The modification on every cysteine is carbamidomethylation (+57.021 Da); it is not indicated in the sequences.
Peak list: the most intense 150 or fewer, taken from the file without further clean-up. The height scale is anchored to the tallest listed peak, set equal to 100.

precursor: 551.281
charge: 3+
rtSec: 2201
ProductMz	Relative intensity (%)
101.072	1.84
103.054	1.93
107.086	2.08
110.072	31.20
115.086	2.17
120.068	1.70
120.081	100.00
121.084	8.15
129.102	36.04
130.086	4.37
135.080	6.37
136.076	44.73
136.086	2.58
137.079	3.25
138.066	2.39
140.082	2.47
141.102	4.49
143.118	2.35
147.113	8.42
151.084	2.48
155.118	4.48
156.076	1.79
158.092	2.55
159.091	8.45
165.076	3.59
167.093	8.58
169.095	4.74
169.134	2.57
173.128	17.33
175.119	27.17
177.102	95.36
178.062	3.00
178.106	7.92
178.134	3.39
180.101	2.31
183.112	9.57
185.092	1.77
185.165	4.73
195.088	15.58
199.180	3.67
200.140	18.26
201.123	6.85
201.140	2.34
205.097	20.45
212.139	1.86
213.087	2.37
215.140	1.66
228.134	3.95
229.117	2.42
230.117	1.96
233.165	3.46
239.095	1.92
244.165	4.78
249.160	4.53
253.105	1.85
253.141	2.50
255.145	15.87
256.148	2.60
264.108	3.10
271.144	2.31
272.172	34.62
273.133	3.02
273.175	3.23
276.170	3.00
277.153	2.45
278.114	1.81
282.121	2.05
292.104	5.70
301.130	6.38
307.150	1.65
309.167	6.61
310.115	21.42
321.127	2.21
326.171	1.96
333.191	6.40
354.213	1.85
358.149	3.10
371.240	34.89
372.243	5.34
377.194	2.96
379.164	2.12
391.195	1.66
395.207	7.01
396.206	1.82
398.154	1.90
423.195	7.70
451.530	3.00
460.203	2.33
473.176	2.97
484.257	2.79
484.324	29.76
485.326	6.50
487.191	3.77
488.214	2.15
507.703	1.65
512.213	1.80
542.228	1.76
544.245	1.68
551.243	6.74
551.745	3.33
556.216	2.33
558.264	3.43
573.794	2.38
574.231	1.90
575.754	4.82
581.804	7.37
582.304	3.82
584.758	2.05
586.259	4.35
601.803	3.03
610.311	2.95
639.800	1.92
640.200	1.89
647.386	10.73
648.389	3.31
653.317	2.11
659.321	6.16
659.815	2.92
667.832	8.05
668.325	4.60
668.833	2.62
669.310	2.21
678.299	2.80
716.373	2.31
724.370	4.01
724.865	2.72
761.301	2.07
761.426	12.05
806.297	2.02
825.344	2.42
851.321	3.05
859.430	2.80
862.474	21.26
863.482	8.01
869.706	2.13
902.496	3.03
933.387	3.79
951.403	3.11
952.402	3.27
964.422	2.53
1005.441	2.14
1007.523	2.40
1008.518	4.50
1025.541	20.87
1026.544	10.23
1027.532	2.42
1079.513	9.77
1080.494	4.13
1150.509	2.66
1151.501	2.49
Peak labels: 175.119 [y1], 272.172 [y2], 371.240 [y3], 484.324 [y4], 647.386 [y5], 761.426 [y6], 862.474 [y7], 1025.541 [y8], 581.804 [y9 2+], 610.311 [y10 2+], 667.832 [y11 2+], 724.370 [y12 2+], 205.097 [b2], 1005.441 [b9], 584.758 [b10 2+], 158.092 [y1-NH3], 255.145 [y2-NH3], 354.213 [y3-NH3], 1007.523 [y8-H2O], 1008.518 [y8-NH3], 601.803 [y10-NH3 2+], 659.321 [y11-NH3 2+], 575.754 [b10-H2O 2+], 177.102 [a2], 167.093 [internal GH-CO], 195.088 [internal GH], 201.123 [internal ID-CO], 229.117 [internal ID], 249.160 [internal YI-CO], 273.133 [internal HY-CO], 277.153 [internal YI], 278.114 [internal NY], 301.130 [internal HY], 310.115 [internal DGH], 358.149 [internal GHY], 379.164 [internal YTN], 391.195 [internal NYI], 473.176 [internal DGHY], 542.228 [internal YTNY], 110.072 [imm. H], 120.081 [imm. F], 136.076 [imm. Y], 121.084 [imm. F M+1], 137.079 [imm. Y M+1], 178.106 [a2 M+1], 256.148 [y2-NH3 M+1], 273.175 [y2 M+1], 372.243 [y3 M+1], 485.326 [y4 M+1], 582.304 [y9 2+ M+1], 648.389 [y5 M+1], 863.482 [y7 M+1], 1026.544 [y8 M+1]
Peptide: GFIDGHYTNYIVPR (0.50) or GFIDGHYTNYLVPR (0.50)
I/L variants: identical fragment masses.
Observed mass: 1650.821 Da

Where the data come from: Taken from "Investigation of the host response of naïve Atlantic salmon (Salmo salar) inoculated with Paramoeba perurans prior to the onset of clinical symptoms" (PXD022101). Source species: Salmo salar. Digestion protease: trypsin. Precursors were fragmented using HCD; instrument: Q Exactive.